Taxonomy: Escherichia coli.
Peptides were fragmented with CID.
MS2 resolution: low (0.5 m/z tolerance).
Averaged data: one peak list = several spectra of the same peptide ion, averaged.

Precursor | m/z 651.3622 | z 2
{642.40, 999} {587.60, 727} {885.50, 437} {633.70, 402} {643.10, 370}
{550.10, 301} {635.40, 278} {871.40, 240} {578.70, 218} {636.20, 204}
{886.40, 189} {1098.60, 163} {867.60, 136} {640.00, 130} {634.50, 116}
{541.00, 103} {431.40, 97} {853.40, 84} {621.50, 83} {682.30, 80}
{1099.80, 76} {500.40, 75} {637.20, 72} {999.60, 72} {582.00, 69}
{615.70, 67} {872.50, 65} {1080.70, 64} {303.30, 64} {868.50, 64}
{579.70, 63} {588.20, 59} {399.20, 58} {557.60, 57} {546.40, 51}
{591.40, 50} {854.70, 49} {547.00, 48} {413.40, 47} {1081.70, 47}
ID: SGSGKPNKDKVGK
Confidence in the match: 99%
Calculated mass: 1300.7099 Da; Backbone bonds with an ion: 5 of 12; From protein: Large ribosomal subunit protein uL11 (rplK, P0A7J7); Residues: 88-100
Peak identities: 303.30 y3, 431.40 y4, 546.40 y5, 885.50 y8, 871.40 b9, 999.60 b10, 1098.60 b11, 550.10 b11++, 413.40 y4-H2O, 867.60 y8-H2O, 399.20 b5-H2O, 853.40 b9-H2O, 1080.70 b11-H2O, 541.00 b11-H2O++, 642.40 precursor-H2O++, 872.50 b9 M+1, 886.40 y8 M+1